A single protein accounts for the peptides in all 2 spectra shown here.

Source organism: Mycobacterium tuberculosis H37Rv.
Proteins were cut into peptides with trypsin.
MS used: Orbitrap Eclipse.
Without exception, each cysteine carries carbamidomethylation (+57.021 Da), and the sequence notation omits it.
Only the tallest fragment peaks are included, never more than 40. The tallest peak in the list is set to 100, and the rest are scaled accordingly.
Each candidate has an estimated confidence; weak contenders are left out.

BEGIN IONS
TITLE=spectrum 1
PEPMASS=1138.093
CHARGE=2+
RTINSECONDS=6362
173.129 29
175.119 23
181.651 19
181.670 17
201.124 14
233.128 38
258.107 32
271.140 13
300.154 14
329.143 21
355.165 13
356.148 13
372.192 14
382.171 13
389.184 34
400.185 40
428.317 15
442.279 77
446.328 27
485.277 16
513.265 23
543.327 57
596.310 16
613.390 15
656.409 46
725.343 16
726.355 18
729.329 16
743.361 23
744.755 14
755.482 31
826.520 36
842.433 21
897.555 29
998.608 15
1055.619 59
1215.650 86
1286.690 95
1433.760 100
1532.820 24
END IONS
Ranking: {"AAAGEITEVFACGTAAVITPVAR": 0.99}
Explained peaks:
175.119,y1
258.107,int. AGE
271.140,b4
300.154,int. GEI
372.192,a5
382.171,b5-H2O
400.185,b5
442.279,y4
485.277,a6
513.265,b6
543.327,y5
596.310,b7-H2O
656.409,y6
725.343,b8-H2O
743.361,b8
755.482,y7
826.520,y8
842.433,b9
897.555,y9
998.608,y10
1055.619,y11
1215.650,y12
1286.690,y13
1433.760,y14
1532.820,y15

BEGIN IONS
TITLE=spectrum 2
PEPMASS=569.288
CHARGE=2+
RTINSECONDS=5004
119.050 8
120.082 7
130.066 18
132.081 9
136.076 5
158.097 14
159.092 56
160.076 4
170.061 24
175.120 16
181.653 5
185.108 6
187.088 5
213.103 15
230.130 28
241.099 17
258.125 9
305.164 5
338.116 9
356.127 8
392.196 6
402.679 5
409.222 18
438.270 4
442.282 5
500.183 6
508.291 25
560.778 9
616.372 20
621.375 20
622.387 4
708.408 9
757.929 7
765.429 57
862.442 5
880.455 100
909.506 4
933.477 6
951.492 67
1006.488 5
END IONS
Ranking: {"WADGSIVSFR": 0.99}
Explained peaks:
120.082,imm. F
159.092,imm. W
175.120,y1
230.130,a2
258.125,b2
305.164,y2-NH3
392.196,y3-NH3
409.222,y3
508.291,y4
560.778,prec-NH3++
621.375,y5
708.408,y6
765.429,y7
862.442,y8-H2O
880.455,y8
933.477,y9-H2O
951.492,y9

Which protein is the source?
Branched-chain-amino-acid aminotransferase (ilvE, P9WQ75).

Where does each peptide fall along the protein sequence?
WADGSIVSFR (85-94), AAAGEITEVFACGTAAVITPVAR (301-323).

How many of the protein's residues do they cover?
The peptides include 33 of the 368 residues of the protein (9%).